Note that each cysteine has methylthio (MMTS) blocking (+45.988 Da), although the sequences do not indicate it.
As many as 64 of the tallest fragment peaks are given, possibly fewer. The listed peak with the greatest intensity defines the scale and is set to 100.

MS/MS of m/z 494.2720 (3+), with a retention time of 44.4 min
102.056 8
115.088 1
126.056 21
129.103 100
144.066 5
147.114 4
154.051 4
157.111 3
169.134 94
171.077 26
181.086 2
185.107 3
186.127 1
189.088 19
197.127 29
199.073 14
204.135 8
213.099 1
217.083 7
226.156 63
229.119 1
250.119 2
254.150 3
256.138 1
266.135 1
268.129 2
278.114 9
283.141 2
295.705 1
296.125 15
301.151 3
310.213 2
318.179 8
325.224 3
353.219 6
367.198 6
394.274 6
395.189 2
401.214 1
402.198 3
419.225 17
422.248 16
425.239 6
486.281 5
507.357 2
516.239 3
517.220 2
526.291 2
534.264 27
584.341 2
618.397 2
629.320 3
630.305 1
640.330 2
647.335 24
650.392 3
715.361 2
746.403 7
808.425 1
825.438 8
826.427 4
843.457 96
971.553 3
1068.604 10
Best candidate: ESPVPKPVLDTNGK
Confidence: 99%
PTMs: none | Molecular formula: C65H109N17O22 | Calculated mass: 1479.7933 Da | Error: +0.6 ppm | Explained intensity: 56% | Cleavages seen: 11 of 13 | Residues whose order the peaks leave open: E1-S2, L9-D10
Labelled peaks: {"147.11": "y(1)", "204.14": "y(2)", "318.18": "y(3)", "419.23": "y(4)", "647.34": "y(6)", "746.40": "y(7)", "843.46": "y(8)", "971.55": "y(9)", "486.28": "y(9)++", "1068.60": "y(10)", "584.34": "y(11)++", "422.25": "y(12)+++", "217.08": "b(2)", "129.10": "y(1)-H2O", "301.15": "y(3)-NH3", "401.21": "y(4)-H2O", "402.20": "y(4)-NH3", "516.24": "y(5)-H2O", "517.22": "y(5)-NH3", "629.32": "y(6)-H2O", "630.31": "y(6)-NH3", "825.44": "y(8)-H2O", "826.43": "y(8)-NH3", "526.29": "y(10)-NH3++", "199.07": "b(2)-H2O", "296.13": "b(3)-H2O", "395.19": "b(4)-H2O", "102.06": "a(1)", "189.09": "a(2)", "310.21": "internal PVL", "325.22": "internal VPK", "425.24": "internal PVLD", "618.40": "internal PVPKPV", "640.33": "internal PVLDTN", "650.39": "internal PKPVLD"}

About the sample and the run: The sample material stems from Solanum tuberosum. Recorded for this sample: material: tuber tissue. Protein cleavage by trypsin. Tandem mass spectra were obtained on Q Exactive.